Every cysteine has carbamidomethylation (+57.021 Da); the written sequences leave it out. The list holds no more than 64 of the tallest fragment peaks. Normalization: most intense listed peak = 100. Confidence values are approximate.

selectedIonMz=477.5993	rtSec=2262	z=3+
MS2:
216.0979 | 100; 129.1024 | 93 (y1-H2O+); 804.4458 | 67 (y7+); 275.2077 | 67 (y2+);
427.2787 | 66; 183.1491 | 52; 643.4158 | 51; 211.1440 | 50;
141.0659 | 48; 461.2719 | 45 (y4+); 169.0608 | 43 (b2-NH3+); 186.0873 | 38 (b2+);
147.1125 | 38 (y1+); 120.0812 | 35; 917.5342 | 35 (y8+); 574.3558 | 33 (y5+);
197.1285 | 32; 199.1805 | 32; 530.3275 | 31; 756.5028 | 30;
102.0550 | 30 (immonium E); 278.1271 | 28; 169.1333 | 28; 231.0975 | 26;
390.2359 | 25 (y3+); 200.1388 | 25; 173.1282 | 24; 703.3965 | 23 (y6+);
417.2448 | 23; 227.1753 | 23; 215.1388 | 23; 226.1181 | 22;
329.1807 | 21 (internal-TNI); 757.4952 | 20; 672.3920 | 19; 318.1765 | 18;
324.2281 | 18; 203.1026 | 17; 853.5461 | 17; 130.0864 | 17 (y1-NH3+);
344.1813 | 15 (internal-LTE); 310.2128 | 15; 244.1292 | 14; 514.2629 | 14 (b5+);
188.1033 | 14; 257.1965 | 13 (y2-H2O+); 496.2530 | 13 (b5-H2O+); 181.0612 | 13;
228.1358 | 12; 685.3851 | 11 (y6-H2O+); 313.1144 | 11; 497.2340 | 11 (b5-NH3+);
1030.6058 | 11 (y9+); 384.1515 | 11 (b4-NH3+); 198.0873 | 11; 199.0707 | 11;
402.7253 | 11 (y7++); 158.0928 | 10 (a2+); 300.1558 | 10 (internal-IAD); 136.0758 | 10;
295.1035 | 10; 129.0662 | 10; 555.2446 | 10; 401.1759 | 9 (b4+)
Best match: ANTNILTEIADKK
Estimated confidence: 0.99
Mods: none
Molecular formula: C61H107N17O22
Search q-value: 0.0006
Neutral mass: 1429.776 Da
Residues the ladder does not order: A1-N2, T3-N4

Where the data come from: Digestion enzyme: trypsin. Tandem mass spectra were obtained on Q Exactive HF by means of HCD fragmentation.